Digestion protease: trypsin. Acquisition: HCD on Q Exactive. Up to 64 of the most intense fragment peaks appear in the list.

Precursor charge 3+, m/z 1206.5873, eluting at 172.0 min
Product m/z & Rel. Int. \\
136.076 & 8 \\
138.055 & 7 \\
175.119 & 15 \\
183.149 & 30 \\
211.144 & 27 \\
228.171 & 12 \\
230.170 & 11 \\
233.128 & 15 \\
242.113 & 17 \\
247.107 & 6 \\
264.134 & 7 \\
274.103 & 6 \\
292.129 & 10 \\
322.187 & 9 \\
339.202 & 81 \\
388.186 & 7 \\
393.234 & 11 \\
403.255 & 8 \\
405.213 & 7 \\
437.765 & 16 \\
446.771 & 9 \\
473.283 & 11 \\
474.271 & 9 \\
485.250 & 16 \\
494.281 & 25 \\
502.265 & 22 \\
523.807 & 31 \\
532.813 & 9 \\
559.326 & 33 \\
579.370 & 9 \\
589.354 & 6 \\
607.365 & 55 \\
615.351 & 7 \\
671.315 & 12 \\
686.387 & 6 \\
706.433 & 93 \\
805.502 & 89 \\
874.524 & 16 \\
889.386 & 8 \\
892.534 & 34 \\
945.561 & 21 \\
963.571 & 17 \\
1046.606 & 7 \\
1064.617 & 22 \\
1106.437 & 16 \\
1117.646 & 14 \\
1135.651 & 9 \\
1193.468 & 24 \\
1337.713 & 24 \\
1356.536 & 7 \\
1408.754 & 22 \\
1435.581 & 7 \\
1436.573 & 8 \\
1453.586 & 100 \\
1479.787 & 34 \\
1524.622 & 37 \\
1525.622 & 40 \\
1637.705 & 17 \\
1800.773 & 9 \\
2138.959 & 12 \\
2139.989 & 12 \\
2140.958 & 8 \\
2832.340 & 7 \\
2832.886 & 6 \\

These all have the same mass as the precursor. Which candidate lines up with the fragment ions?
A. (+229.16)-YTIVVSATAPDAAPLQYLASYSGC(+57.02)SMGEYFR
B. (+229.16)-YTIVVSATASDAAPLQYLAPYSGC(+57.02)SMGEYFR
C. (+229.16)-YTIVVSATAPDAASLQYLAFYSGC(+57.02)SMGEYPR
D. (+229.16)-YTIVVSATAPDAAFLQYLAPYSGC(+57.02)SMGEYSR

(B)

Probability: 99%
Identified fragments: 136.076 is immonium Y, 175.119 is y1, 183.149 is int PL-CO, 211.144 is int PL, 230.170 is whole tag, 264.134 is int QY-CO, 274.103 is int ASD, 292.129 is int QY, 322.187 is y2, 339.202 is int PLQ, 393.234 is b1, 405.213 is int LQY, 485.250 is y3, 494.281 is b2, 502.265 is int PLQY, 579.370 is a3, 589.354 is b3-H2O, 607.365 is b3, 615.351 is int PLQYL, 671.315 is y5, 686.387 is int PLQYLA, 706.433 is b4, 805.502 is b5, 874.524 is b6-H2O, 889.386 is y7, 892.534 is b6, 945.561 is b7-H2O, 963.571 is b7, 1046.606 is b8-H2O, 1064.617 is b8, 1106.437 is y9, 1117.646 is b9-H2O, 1135.651 is b9, 1193.468 is y10, 1337.713 is b11, 1356.536 is y11, 1408.754 is b12, 1435.581 is y12-H2O, 1436.573 is y12-NH3, 1453.586 is y12, 1479.787 is b13, 1524.622 is y13, 1525.622 is y13 13C, 1637.705 is y14, 1800.773 is y15, 2138.959 is y18